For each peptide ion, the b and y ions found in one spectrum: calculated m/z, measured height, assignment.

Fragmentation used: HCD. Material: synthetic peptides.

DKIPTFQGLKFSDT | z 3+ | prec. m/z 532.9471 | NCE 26
120.066 54 y1
235.092 11 y2
244.129 42 b2
278.160 2 b5^2+
322.124 2 y3
351.695 6 b6^2+
355.690 2 y6^2+
357.213 63 b3
384.200 2 y7^2+
415.724 12 b7^2+
444.235 6 b8^2+
448.230 13 y8^2+
454.266 5 b4
469.193 6 y4
500.777 1 b9^2+
521.764 7 y9^2+
555.314 57 b5
597.288 24 y5
620.814 31 y11^2+
638.358 3 b11^2+
677.356 16 y12^2+
681.874 10 b12^2+
702.382 39 b6
710.372 14 y6
739.388 53 b13^2+
767.393 100 y7
830.441 3 b7
887.462 6 b8
895.452 13 y8
1000.546 3 b9
1042.520 3 y9

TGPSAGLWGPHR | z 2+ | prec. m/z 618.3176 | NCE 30
159.076 5 b2
175.119 14 y1
256.129 8 b3
312.178 1 y2
343.161 5 b4
409.231 17 y3
414.198 6 b5
447.241 7 y8^2+
466.252 52 y4
471.220 1 b6
490.757 8 y9^2+
539.283 100 y10^2+
567.794 29 y11^2+
584.304 7 b7
652.331 60 y5
765.415 16 y6
770.383 4 b8
822.437 99 y7
827.405 2 b9
893.474 52 y8
980.506 38 y9
1061.516 3 b11
1077.559 11 y10
1134.580 2 y11

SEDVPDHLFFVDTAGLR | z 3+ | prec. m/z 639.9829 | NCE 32
175.119 12 y1
217.082 75 b2
259.158 1 y5^2+
288.203 3 y2
332.109 100 b3
345.224 16 y3
390.662 2 b7^2+
416.262 20 y4
431.177 7 b4
447.204 1 b8^2+
517.309 58 y5
520.738 1 b9^2+
594.272 1 b10^2+
632.336 76 y6
638.346 27 y11^2+
695.859 4 y12^2+
731.405 38 y7
744.386 65 y13^2+
780.316 4 b7
793.920 14 y14^2+
851.433 22 y15^2+
878.473 50 y8
893.400 6 b8
915.955 1 y16^2+
1025.542 69 y9
1040.468 14 b9
1138.625 25 y10
1187.537 10 b10
1275.684 4 y11
1286.605 1 b11
1390.711 3 y12
1487.764 3 y13

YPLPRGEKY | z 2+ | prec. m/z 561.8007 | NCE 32
182.081 12 y1
261.123 24 b2
310.176 6 y2
374.207 5 b3
375.201 5 y6^2+
431.743 4 y7^2+
471.260 12 b4
471.264 12 b8^2+
480.269 77 y8^2+
496.240 1 y4
652.341 3 y5
749.394 100 y6
813.425 8 b7
862.478 45 y7
941.520 9 b8
959.531 43 y8

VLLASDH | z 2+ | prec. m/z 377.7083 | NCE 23
156.077 11 y1
213.160 36 b2
271.104 4 y2
271.632 5 y5^2+
326.244 3 b3
328.174 3 y6^2+
358.136 11 y3
397.281 1 b4
429.173 27 y4
542.257 100 y5
655.341 14 y6

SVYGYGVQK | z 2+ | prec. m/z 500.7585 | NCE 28
147.113 3 y1
187.108 26 b2
275.171 7 y2
297.666 1 y5^2+
350.171 1 b3
374.240 2 y3
407.193 1 b4
407.708 14 y7^2+
431.261 9 y4
457.243 1 y8^2+
594.325 11 y5
651.346 39 y6
814.409 100 y7
913.478 1 y8

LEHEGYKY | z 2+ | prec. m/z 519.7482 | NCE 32
182.081 62 y1
243.134 19 b2
310.176 32 y2
380.193 41 b3
398.685 100 y6^2+
429.211 8 b7^2+
463.206 14 y7^2+
473.239 3 y3
509.235 21 b4
530.261 21 y4
566.257 33 b5
659.304 21 y5
729.320 45 b6
796.362 35 y6
857.415 7 b7
925.405 10 y7

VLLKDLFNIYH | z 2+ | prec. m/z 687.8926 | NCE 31
156.077 100 y1
213.160 55 b2
319.140 48 y2
326.244 6 b3
432.224 6 y3
454.339 1 b4
472.284 2 b8^2+
525.274 26 y8^2+
546.267 10 y4
569.366 11 b5
581.816 25 y9^2+
638.358 14 y10^2+
682.450 8 b6
693.336 15 y5
806.420 15 y6
829.518 5 b7
921.446 42 y7
943.561 16 b8
1049.542 26 y8
1056.645 11 b9
1162.625 17 y9
1219.708 9 b10

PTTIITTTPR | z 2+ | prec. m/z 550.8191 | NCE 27
175.119 4 y1
199.108 61 b2
272.172 12 y2
300.155 38 b3
344.703 3 y6^2+
373.219 12 y3
401.245 1 y7^2+
413.239 51 b4
451.769 2 y8^2+
474.267 27 y4
502.293 2 y9^2+
526.324 21 b5
575.315 95 y5
627.371 5 b6
688.399 100 y6
801.483 32 y7
902.531 70 y8
1003.578 23 y9

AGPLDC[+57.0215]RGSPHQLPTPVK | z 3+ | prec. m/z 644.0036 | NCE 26
129.066 11 b2
147.113 72 y1
226.119 22 b3
246.181 7 y2
339.203 6 b4
343.234 53 y3
444.282 4 y4
454.230 14 b5
457.711 9 b9^2+
460.272 11 y8^2+
506.237 9 b10^2+
508.798 32 y9^2+
541.334 54 y5
574.767 77 b11^2+
638.796 100 b12^2+
654.419 51 y6
658.875 2 y12^2+
695.338 89 b13^2+
738.891 57 y13^2+
743.865 5 b14^2+
770.361 4 b7
782.477 41 y7
794.388 82 b15^2+
796.404 64 y14^2+
842.915 5 b16^2+
852.946 37 y15^2+
892.449 82 b17^2+
901.473 31 y16^2+
914.415 37 b9
919.536 9 y8
929.983 10 y17^2+
1011.468 4 b10
1016.589 9 y9
1148.527 7 b11
1276.585 4 b12
1389.669 11 b13

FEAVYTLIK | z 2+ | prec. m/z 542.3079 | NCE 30
147.113 13 y1
260.197 7 y2
277.118 76 b2
348.155 25 b3
368.734 1 y6^2+
373.281 5 y3
404.252 1 y7^2+
447.224 3 b4
474.329 9 y4
637.392 30 y5
736.460 20 y6
807.497 100 y7
936.540 20 y8

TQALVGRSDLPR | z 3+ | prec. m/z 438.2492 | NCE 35
175.119 10 y1
230.114 18 b2
272.172 4 y2
301.151 4 b3
372.212 1 y6^2+
385.256 26 y3
400.722 14 y7^2+
450.257 23 y8^2+
500.283 1 y4
506.799 26 y9^2+
542.317 100 y10^2+
587.315 4 y5
606.346 12 y11^2+
813.458 1 b8